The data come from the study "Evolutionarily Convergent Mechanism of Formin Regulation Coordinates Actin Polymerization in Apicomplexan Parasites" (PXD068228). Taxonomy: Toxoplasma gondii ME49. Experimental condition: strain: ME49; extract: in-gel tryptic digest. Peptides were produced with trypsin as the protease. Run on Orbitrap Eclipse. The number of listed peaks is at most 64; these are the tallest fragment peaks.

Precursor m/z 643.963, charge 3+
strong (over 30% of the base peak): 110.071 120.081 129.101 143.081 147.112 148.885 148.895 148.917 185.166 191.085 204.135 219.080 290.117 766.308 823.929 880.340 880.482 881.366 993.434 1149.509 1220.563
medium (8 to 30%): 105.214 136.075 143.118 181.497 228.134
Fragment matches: {"147.11": "y1 +K", "766.31": "y6", "880.34": "y7 +N", "993.43": "y8 +I", "1149.51": "y10 +GV", "1220.56": "y11 +A", "219.08": "b2 +SM", "290.12": "b3 +A", "129.10": "y1-H2O", "191.09": "a2", "228.13": "IN internal", "120.08": "imm F"}
Candidate: SMAFSSVAGVINSC[+57.0215]DQEK, 0.90
Elemental formula: C79H128N22O30S2
Theoretical neutral mass: 1928.8608 Da
Bond coverage: 8 of 17
Observed mass: 1928.867 Da
Order not shown by the fragments: S1-M2, F4-V7, G9-V10, S13-E17